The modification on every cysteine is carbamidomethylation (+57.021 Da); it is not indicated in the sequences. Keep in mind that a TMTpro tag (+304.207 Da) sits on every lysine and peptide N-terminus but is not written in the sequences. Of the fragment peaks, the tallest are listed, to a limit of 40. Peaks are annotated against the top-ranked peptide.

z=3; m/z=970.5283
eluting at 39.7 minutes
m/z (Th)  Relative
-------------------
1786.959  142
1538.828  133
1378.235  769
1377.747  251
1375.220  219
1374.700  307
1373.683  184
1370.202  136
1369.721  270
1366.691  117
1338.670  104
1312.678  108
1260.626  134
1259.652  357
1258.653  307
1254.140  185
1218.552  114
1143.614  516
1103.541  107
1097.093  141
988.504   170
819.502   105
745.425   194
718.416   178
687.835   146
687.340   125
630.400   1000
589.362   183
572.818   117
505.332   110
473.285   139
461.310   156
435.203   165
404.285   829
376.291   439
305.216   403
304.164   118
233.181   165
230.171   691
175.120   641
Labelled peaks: 175.120 is y1 | 304.164 is y2 | 305.216 is intact tag | 376.291 is a1 | 404.285 is b1 | 435.203 is y3 | 461.310 is b2 | 589.362 is b4 | 687.340 is y8(2+) | 718.416 is b5 | 1143.614 is y6 | 1258.653 is y7 | 1259.652 is y7+i | 1373.683 is y8
Proposed peptide: VGGAEGTKLDDDFKEMER
P(correct): 0.99
Mods: only the fixed ones; Formula: C107[13C]21H208N26[15N]6O41S; Backbone bonds with an ion: 10 of 17; Protein: Endophilin-A1 (Sh3gl2, Q62420); Taxon: Mus musculus; Precursor neutral mass: 2908.563 Da

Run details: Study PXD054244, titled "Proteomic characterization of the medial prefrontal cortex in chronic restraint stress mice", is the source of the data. The biological source of the sample is Mus musculus. Sample details: material: medial prefrontal cortex. Protein digestion was performed with trypsin. Instrument for these spectra: Orbitrap Fusion Lumos.